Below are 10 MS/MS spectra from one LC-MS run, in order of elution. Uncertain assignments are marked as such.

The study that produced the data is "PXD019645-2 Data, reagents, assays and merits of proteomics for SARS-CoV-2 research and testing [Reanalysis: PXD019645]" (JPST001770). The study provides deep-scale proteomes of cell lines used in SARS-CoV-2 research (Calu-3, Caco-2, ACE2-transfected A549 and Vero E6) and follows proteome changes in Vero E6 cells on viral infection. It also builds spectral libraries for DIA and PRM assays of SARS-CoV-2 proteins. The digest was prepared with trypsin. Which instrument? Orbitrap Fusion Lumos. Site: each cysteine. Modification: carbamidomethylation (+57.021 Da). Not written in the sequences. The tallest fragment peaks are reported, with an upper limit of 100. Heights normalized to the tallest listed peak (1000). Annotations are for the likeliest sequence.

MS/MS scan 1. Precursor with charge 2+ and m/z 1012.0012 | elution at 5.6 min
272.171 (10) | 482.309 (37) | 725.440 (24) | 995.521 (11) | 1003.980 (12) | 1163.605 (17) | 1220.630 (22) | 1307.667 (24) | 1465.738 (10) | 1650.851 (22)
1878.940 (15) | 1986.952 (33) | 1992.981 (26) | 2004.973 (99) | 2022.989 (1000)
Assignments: 272.171 y2 +PR; 482.309 y4 +PL; 725.440 y6 +SR; 1650.851 y17; 1878.940 y21; 995.521 y9-NH3; 1163.605 y11-NH3; 1220.630 y12-NH3; 1307.667 y13-NH3; 1465.738 y15-NH3; 2022.989 p
Rank 1: GSGGGGPASASGPAASESRPLPR
Confidence: low
Not ruled out: -
Observed mass: 2021.988 Da

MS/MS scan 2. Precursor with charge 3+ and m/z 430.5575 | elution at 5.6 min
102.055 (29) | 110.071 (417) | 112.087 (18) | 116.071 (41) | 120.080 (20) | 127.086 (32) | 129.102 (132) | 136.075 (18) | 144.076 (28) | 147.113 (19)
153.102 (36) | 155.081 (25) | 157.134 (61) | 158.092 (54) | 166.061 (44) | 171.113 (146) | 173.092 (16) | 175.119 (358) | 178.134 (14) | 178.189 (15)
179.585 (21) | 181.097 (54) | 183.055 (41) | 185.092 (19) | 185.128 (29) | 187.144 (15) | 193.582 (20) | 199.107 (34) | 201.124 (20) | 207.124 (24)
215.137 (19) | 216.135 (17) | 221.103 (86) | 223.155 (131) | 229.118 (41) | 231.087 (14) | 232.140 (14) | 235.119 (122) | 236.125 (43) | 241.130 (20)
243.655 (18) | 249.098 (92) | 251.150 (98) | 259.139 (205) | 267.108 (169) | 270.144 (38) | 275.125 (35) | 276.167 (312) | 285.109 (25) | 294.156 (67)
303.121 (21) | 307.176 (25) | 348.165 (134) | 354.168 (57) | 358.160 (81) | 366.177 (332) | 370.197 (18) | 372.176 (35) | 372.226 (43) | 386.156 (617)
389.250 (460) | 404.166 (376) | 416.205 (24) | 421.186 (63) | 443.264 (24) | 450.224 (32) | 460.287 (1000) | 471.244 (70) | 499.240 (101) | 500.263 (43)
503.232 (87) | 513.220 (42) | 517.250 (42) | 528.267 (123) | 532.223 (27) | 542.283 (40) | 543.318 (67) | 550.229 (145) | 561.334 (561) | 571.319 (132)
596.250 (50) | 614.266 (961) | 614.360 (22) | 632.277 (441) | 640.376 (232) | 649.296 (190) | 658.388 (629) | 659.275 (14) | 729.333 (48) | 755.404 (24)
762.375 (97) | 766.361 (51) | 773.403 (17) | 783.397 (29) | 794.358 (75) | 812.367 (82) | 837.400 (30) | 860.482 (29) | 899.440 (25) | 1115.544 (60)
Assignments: 175.119 y1 +R; 276.167 y2 +T; 389.250 y3 +I; 460.287 y4 +A; 561.334 y5 +T; 658.388 y6 +P; 267.108 b2 +EH; 404.166 b3 +H; 517.250 b4 +I; 632.277 b5 +D; 729.333 b6 +P; 1115.544 b10; 158.092 y1-NH3; 259.139 y2-NH3; 372.226 y3-NH3; 443.264 y4-NH3; 640.376 y6-H2O; 755.404 y7-H2O; 249.098 b2-H2O; 386.156 b3-H2O; 193.582 b3-H2O++; 499.240 b4-H2O; 614.266 b5-H2O; 812.367 b7-H2O; 102.055 a1; 155.081 internal TA-H2O; 157.134 internal AI-CO; 171.113 internal PT-CO; 173.092 internal TA; 181.097 internal PT-H2O; 185.128 internal AI; 187.144 internal IT-CO; 199.107 internal PT; 201.124 internal ID-CO; 215.137 internal IT; 223.155 internal HI-CO; 229.118 internal ID; 251.150 internal HI; 270.144 internal PTA; 275.125 internal HH; 366.177 internal HID; 503.232 internal HHID; 110.071 immonium H; 112.087 immonium R-NH3
Rank 1: EHHIDPTAITR
Confidence: very high
Not ruled out: -
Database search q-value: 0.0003
Observed mass: 1288.651 Da

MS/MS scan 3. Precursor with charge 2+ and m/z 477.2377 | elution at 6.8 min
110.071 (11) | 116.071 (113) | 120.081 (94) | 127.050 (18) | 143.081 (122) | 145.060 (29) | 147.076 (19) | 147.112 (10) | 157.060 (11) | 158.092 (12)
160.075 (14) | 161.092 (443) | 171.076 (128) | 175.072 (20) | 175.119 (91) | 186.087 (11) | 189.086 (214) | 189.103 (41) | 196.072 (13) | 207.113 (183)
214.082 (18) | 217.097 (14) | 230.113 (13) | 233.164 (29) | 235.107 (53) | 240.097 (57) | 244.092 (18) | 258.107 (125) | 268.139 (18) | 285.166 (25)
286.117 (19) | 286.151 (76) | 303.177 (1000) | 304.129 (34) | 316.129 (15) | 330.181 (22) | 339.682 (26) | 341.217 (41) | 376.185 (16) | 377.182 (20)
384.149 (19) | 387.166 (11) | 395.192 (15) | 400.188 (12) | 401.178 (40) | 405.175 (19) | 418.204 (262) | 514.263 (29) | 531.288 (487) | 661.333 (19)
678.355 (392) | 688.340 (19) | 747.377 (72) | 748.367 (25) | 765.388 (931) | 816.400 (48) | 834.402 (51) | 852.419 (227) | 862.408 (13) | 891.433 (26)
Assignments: 175.119 y1 +R; 303.177 y2 +Q; 418.204 y3 +D; 531.288 y4 +L; 678.355 y5 +F; 339.682 y5++; 765.388 y6 +S; 852.419 y7 +S; 189.086 b2 +TS; 158.092 y1-NH3; 285.166 y2-H2O; 286.151 y2-NH3; 400.188 y3-H2O; 401.178 y3-NH3; 514.263 y4-NH3; 661.333 y5-NH3; 747.377 y6-H2O; 748.367 y6-NH3; 834.402 y7-H2O; 171.076 b2-H2O; 258.107 b3-H2O; 405.175 b4-H2O; 161.092 a2; 147.076 internal SS-CO; 157.060 internal SS-H2O; 175.072 internal SS; 207.113 internal SF-CO; 217.097 internal SF-H2O; 235.107 internal SF; 244.092 internal DQ; 376.185 internal FLD; 120.081 immonium F
Rank 1: TSSFLDQR
Confidence: very high
Not ruled out: -
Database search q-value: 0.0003
Observed mass: 952.461 Da

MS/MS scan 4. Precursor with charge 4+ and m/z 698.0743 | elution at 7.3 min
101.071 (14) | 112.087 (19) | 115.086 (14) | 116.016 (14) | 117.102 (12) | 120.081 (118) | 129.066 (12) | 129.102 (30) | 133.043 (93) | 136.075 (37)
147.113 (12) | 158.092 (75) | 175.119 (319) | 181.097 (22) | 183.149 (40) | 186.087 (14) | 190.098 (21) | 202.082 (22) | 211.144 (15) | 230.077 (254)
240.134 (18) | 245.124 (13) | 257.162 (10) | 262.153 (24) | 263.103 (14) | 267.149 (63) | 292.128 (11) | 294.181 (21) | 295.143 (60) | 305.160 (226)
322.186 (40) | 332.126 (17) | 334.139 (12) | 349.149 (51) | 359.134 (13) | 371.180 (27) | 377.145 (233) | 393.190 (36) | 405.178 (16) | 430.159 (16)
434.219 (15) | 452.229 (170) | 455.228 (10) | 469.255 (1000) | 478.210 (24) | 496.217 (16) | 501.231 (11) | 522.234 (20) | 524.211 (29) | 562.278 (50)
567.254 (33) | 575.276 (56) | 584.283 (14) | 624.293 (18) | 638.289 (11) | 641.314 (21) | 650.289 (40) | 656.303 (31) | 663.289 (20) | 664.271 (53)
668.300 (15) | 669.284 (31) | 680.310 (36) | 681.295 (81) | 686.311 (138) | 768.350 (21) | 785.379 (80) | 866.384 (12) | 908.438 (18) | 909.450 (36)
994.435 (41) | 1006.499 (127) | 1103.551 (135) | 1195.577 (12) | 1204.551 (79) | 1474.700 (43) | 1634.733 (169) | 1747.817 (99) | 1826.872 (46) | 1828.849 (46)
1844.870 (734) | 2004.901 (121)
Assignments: 175.119 y1 +R; 262.153 y2 +S; 393.190 y3 +M; 522.234 y4 +E; 650.289 y5 +Q; 994.435 y9; 1204.551 y11 +PL; 1474.700 y13 +NR; 1634.733 y14 +C; 1747.817 y15 +L; 1844.870 y16 +P; 2004.901 y17 +C; 257.162 b2 +KQ; 501.231 b4 +DE; 686.311 b6 +GQ; 785.379 b7 +V; 158.092 y1-NH3; 245.124 y2-NH3; 1826.872 y16-H2O; 240.134 b2-NH3; 120.081 b2-H2O++; 668.300 b6-H2O; 669.284 b6-NH3; 768.350 b7-NH3; 430.159 internal QDEG; 641.314 internal PLCNR; 101.071 immonium Q; 112.087 immonium R-NH3; 133.043 immonium C(cam)
Rank 1: KQDEGQVCPLCNRPLAGSEQEMSR
Confidence: very high
Not ruled out: -
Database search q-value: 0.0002
Observed mass: 2788.268 Da

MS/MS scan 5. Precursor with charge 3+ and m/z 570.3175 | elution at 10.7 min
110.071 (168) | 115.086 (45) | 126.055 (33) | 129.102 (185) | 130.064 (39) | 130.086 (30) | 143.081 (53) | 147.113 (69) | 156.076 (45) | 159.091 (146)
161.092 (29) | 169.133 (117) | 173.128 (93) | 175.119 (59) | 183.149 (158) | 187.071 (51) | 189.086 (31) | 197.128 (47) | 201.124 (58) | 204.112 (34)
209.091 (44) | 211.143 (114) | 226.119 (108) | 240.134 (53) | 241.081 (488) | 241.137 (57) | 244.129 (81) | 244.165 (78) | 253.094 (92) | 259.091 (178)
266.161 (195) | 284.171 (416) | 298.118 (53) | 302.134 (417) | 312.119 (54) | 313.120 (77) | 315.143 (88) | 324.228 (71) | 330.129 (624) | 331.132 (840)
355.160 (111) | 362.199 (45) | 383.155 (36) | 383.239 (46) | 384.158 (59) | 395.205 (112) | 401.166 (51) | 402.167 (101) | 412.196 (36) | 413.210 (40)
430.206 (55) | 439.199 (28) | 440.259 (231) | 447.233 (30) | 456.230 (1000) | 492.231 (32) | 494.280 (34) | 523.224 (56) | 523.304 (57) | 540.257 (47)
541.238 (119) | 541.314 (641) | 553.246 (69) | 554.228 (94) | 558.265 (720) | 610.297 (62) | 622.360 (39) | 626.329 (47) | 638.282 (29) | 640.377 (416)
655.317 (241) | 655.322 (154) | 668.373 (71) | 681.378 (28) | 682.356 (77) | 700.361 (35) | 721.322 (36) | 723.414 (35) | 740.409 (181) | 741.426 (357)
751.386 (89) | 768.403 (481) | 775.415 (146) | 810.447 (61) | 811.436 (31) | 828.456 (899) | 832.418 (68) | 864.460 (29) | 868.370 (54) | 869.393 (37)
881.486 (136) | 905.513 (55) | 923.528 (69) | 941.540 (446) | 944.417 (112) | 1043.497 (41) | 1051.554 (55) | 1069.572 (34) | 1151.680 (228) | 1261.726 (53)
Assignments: 147.113 y1 +K; 284.171 y2 +H; 383.239 y3 +V; 440.259 y4 +G; 541.314 y5 +T; 640.377 y6 +V; 741.426 y7 +T; 828.456 y8 +S; 941.540 y9 +L; 1151.680 y11 +PL; 244.129 b2 +DK; 430.206 b3 +W; 558.265 b4 +Q; 655.322 b5 +P; 768.403 b6 +L; 881.486 b7 +L; 1069.572 b9 +ST; 129.102 y1-H2O; 130.086 y1-NH3; 266.161 y2-H2O; 523.304 y5-H2O; 622.360 y6-H2O; 723.414 y7-H2O; 810.447 y8-H2O; 811.436 y8-NH3; 923.528 y9-H2O; 1261.726 y12-H2O; 226.119 b2-H2O; 412.196 b3-H2O; 540.257 b4-H2O; 541.238 b4-NH3; 864.460 b7-NH3; 1051.554 b9-H2O; 740.409 a6; 161.092 internal ST-CO; 173.128 internal LS-CO; 183.149 internal PL-CO; 189.086 internal ST; 201.124 internal LS; 211.143 internal PL; 315.143 internal WQ; 324.228 internal PLL; 395.205 internal TGVH; 110.071 immonium H; 159.091 immonium W
Rank 1: DKWQPLLSTVTGVHK
Confidence: very high
Not ruled out: -
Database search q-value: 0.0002
Observed mass: 1707.931 Da

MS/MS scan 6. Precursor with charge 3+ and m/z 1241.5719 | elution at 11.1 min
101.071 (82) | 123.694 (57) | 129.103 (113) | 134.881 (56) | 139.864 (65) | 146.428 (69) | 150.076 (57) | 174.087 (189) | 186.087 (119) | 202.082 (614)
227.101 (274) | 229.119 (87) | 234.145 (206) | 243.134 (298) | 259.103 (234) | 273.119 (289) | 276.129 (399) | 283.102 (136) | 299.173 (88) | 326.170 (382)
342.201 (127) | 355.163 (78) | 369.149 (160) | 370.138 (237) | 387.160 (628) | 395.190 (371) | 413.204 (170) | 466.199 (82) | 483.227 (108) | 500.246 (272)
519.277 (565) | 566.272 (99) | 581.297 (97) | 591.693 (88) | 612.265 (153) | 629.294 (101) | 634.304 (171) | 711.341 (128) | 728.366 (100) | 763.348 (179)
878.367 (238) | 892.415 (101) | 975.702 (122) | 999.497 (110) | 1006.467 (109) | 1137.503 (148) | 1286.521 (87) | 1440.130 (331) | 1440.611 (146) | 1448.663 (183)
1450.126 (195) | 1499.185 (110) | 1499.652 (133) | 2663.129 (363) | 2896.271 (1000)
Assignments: 234.145 y2 +SK; 519.277 y5 +GLD; 634.304 y6 +D; 763.348 y7 +E; 878.367 y8 +D; 1006.467 y9 +K; 1137.503 y10 +M; 2896.271 y27; 1448.663 y27++; 202.082 b2 +NS; 259.103 b3 +G; 387.160 b4 +Q; 500.246 b5 +I; 629.294 b6 +E; 728.366 b7 +V; 129.103 y1-H2O; 1440.130 y27-NH3++; 369.149 b4-H2O; 370.138 b4-NH3; 483.227 b5-NH3; 612.265 b6-NH3; 711.341 b7-NH3; 174.087 a2; 186.087 internal GQ; 227.101 internal PE; 229.119 internal EV; 243.134 internal IE; 273.119 internal SGQ; 299.173 internal GQI; 326.170 internal VPE; 342.201 internal IEV; 413.204 internal PEVS; 101.071 immonium Q
Rank 1: NSGQIEVVPEVSVSSSHSSVSSCLEMKDEDGLDSK
Confidence: high
Not ruled out: -
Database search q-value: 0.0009
Observed mass: 3721.694 Da

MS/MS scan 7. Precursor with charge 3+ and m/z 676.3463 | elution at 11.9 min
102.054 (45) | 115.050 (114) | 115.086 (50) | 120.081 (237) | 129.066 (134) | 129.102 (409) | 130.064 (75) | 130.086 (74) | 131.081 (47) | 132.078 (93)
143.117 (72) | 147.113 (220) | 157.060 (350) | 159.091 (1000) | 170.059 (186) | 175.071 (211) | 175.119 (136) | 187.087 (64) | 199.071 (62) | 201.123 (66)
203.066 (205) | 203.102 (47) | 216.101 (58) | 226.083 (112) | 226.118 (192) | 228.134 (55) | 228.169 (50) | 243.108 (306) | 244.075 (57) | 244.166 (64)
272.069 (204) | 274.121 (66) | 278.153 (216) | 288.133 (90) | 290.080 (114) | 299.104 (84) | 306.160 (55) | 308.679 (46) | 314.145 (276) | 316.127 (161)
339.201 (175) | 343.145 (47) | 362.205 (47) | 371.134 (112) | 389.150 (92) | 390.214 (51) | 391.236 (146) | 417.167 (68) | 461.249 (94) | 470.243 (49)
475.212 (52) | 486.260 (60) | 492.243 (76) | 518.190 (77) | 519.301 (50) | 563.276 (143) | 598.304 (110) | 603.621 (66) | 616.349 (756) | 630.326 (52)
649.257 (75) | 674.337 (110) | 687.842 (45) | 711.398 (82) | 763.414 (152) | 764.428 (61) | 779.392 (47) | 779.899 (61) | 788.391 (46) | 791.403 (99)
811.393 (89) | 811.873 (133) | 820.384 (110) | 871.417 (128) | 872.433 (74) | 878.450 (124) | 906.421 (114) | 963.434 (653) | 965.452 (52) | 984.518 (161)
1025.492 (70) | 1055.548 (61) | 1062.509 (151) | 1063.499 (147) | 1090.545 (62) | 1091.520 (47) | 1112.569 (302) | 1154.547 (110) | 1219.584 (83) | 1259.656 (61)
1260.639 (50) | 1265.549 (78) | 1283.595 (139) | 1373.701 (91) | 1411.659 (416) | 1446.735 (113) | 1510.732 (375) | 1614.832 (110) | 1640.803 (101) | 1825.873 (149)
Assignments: 175.119 y1 +R; 390.214 y4 +GAS; 461.249 y5 +A; 598.304 y6 +H; 711.398 y7 +L; 871.417 y8 +C; 984.518 y9 +L; 1055.548 y10 +A; 1112.569 y11 +G; 1259.656 y12 +F; 630.326 y12++; 1373.701 y13 +N; 779.392 y15++ +LA; 1614.832 y16 +G; 243.108 b2 +NQ; 314.145 b3 +A; 470.243 b5 +VG; 226.083 b2-NH3; 120.081 immonium F; 779.899 y15++ iso1
Rank 1: NQAVGLANFGALCLHAGASR
Confidence: very high
Not ruled out: -
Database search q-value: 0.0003
Observed mass: 2026.017 Da

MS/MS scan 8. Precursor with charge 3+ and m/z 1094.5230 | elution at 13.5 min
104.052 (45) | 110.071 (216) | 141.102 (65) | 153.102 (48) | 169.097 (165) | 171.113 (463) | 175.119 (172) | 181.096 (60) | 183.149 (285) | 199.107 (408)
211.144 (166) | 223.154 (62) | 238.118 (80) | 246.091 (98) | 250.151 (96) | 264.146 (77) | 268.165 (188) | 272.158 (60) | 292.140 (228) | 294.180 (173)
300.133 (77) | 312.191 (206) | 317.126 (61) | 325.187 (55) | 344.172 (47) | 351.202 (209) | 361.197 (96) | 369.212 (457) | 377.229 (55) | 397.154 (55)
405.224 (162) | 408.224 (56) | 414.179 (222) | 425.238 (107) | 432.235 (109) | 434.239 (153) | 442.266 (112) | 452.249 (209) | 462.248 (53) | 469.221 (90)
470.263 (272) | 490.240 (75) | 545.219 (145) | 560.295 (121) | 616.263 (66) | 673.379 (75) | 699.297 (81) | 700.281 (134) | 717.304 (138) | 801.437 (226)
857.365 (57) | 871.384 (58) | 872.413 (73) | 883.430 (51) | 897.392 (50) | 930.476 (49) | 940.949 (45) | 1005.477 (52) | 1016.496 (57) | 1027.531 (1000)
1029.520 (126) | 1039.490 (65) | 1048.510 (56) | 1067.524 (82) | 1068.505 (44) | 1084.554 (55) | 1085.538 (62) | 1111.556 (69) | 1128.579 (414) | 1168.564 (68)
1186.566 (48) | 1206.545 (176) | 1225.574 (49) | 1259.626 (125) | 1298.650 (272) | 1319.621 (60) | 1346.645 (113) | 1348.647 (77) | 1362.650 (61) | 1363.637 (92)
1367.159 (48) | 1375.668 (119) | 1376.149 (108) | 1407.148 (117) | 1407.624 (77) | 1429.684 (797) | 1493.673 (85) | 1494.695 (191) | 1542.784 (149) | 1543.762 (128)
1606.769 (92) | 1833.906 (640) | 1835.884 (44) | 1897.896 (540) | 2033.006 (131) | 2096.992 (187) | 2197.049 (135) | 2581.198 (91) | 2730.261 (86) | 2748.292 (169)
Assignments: 175.119 y1 +R; 361.197 y2 +W; 432.235 y3 +A; 560.295 y4 +Q; 673.379 y5 +L; 801.437 y6 +Q; 930.476 y7 +E; 1027.531 y8 +P; 1128.579 y9 +T; 1259.626 y10 +M; 1346.645 y11 +S; 1493.673 y12 +M(+15.99); 1606.769 y13 +I; 872.413 y14++ +H; 1897.896 y16 +PG; 1048.510 y18++ +PT; 2197.049 y19 +T; 199.107 b2 +TP; 312.191 b3 +I; 369.212 b4 +G; 470.263 b5 +T; 883.430 b9; 1186.566 b12 +MAT; 344.172 y2-NH3; 1111.556 y9-NH3; 1429.684 y12-CH4SO; 1833.906 y16-CH4SO; 940.949 y16-NH3++; 1039.490 y18-H2O++; 2748.292 y25-CH4SO; 181.096 b2-H2O; 294.180 b3-H2O; 351.202 b4-H2O; 452.249 b5-H2O; 1168.564 b12-H2O; 171.113 a2; 442.266 a5; 141.102 internal PA-CO; 169.097 internal PA; 183.149 internal PI-CO; 211.144 internal PI; 246.091 internal MN; 268.165 internal PIG; 272.158 internal IGT; 292.140 internal PGH; 317.126 internal AMN; 405.224 internal PGHI; 414.179 internal PAMN; 490.240 internal PTPGH; 545.219 internal PAMNM; 104.052 immonium M; 110.071 immonium H
Rank 1: TPIGTPAMNMATPTPGHIM(+15.99)SMTPEQLQAWR
Confidence: high
Not ruled out: -
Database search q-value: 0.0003
Observed mass: 3280.547 Da

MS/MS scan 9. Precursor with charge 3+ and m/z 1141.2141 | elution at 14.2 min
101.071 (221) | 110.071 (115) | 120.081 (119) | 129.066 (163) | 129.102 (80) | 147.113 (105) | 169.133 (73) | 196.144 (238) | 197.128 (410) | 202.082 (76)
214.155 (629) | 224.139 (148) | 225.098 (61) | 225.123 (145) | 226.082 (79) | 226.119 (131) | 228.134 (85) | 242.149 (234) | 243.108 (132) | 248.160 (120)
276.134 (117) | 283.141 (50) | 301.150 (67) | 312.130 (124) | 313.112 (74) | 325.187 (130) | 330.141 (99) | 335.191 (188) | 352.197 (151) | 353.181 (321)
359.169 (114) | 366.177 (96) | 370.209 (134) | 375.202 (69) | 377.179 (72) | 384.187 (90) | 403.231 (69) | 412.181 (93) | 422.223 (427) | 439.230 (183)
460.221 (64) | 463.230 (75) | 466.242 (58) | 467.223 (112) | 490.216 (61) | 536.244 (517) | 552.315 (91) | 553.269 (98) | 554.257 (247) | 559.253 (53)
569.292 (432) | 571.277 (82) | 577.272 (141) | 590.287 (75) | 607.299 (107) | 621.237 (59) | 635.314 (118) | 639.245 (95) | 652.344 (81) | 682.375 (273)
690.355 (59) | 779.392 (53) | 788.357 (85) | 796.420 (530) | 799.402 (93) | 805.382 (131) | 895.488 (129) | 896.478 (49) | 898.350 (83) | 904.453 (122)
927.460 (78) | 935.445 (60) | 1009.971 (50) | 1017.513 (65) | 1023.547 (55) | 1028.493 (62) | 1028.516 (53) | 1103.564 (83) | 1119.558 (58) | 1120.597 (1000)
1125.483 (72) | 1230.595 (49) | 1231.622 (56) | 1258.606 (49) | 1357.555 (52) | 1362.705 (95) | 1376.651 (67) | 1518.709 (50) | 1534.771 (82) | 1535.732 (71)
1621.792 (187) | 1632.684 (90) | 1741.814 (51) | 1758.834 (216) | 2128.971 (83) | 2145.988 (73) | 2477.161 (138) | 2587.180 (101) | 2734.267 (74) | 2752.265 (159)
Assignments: 147.113 y1 +K; 248.160 y2 +T; 335.191 y3 +S; 422.223 y4 +S; 569.292 y5 +F; 682.375 y6 +L; 796.420 y7 +N; 895.488 y8 +V; 1023.547 y9 +Q; 1120.597 y10 +P; 1362.705 y12 +NQ; 1534.771 y14 +GD; 1621.792 y15 +S; 1758.834 y16 +H; 2145.988 y19 +QMQ; 2477.161 y22 +TMV; 2752.265 y24 +FQ; 1376.651 y24++; 242.149 b2 +QI; 370.209 b3 +Q; 571.277 b5 +NS; 1535.732 b13; 129.102 y1-H2O; 779.392 y7-NH3; 1103.564 y10-NH3; 1231.622 y11-NH3; 1741.814 y16-NH3; 2128.971 y19-NH3; 2587.180 y23-H2O; 2734.267 y24-H2O; 224.139 b2-H2O; 225.123 b2-NH3; 352.197 b3-H2O; 353.181 b3-NH3; 466.242 b4-H2O; 467.223 b4-NH3; 553.269 b5-H2O; 554.257 b5-NH3; 652.344 b6-H2O; 799.402 b7-H2O; 927.460 b8-H2O; 1028.516 b9-H2O; 1258.606 b11-H2O; 1518.709 b13-NH3; 935.445 b16-H2O++; 101.071 a1; 214.155 a2; 202.082 internal NS; 225.098 internal HS; 226.119 internal QP; 228.134 internal VQ; 243.108 internal QN; 276.134 internal FQ; 283.141 internal NSV-H2O; 301.150 internal NSV; 312.130 internal QNS-H2O; 325.187 internal PQV; 330.141 internal QNS; 359.169 internal FQT-H2O; 375.202 internal VFQ; 377.179 internal FQT; 439.230 internal PQVN; 460.221 internal QTMV; 490.216 internal MVQM; 552.315 internal PQVNL; 110.071 immonium H; 120.081 immonium F
Rank 1: QIQNSVFQTMVQMQHSGDNQPQVNLFSSTK
Confidence: very high
Not ruled out: -
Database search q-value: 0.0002
Observed mass: 3420.620 Da

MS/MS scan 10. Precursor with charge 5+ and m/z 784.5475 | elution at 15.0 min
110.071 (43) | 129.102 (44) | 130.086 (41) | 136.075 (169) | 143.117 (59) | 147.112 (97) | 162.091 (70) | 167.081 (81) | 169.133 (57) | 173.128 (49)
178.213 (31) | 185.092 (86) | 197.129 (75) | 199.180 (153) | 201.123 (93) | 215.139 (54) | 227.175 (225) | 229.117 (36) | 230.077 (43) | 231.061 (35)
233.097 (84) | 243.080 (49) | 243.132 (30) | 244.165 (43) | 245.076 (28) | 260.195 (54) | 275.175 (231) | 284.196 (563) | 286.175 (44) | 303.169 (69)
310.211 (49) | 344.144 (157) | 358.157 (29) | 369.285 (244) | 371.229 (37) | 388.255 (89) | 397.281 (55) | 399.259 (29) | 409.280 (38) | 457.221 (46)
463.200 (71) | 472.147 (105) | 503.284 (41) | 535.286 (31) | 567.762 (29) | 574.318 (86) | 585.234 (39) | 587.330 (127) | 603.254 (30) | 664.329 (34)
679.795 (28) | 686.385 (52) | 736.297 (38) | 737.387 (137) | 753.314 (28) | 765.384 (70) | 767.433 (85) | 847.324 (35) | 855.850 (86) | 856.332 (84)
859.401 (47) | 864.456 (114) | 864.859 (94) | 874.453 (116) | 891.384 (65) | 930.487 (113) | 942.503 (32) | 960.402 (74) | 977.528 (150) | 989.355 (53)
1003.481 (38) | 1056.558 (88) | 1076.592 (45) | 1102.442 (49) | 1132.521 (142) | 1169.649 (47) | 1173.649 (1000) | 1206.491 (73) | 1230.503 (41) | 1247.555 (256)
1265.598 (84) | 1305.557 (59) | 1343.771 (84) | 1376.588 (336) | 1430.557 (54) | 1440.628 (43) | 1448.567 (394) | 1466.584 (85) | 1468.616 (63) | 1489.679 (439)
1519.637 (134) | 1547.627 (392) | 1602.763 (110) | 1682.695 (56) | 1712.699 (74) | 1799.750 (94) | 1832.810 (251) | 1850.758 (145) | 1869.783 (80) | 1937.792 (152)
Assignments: 147.112 y1 +K; 260.195 y2 +L; 388.255 y3 +Q; 503.284 y4 +D; 574.318 y5 +A; 737.387 y6 +Y; 874.453 y7 +H; 1003.481 y8 +E; 1132.521 y9 +E; 1247.555 y10 +D; 1376.588 y11 +E; 1489.679 y12 +L; 1602.763 y13 +I; 859.401 y14++ +D; 1832.810 y15 +D; 603.254 b6; 1466.584 b14; 864.859 b16++ +VY; 1799.750 b17 +A; 891.384 b25+++; 129.102 y1-H2O; 130.086 y1-NH3; 371.229 y3-NH3; 1230.503 y10-NH3; 679.795 y11-H2O++; 243.080 b2-H2O; 472.147 b5-H2O; 585.234 b6-H2O; 1448.567 b14-H2O; 1547.627 b15-H2O; 855.850 b16-H2O++; 856.332 b16-NH3++; 1869.783 b18-NH3; 233.097 a2; 173.128 internal SI-CO; 201.123 internal SI; 215.139 internal LE-CO; 229.117 internal ID; 230.077 internal GDG; 231.061 internal DD; 243.132 internal LE; 245.076 internal ED; 344.144 internal IDD; 110.071 immonium H; 136.075 immonium Y
Rank 1: EMGDGLQSAGHHMDVYASSIDDILEDEEHYADQLK
Confidence: very high
Not ruled out: -
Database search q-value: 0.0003
Observed mass: 3917.701 Da
Likely co-fragmented peptide: ILGIPVIVTEQYPK, 2+, precursor 785.47. Ions: 227.175 b2; 244.165 y2; 284.196 b3; 397.281 b4; 535.286 y4; 664.329 y5; 977.528 y8; 1076.592 y9; 1173.649 y10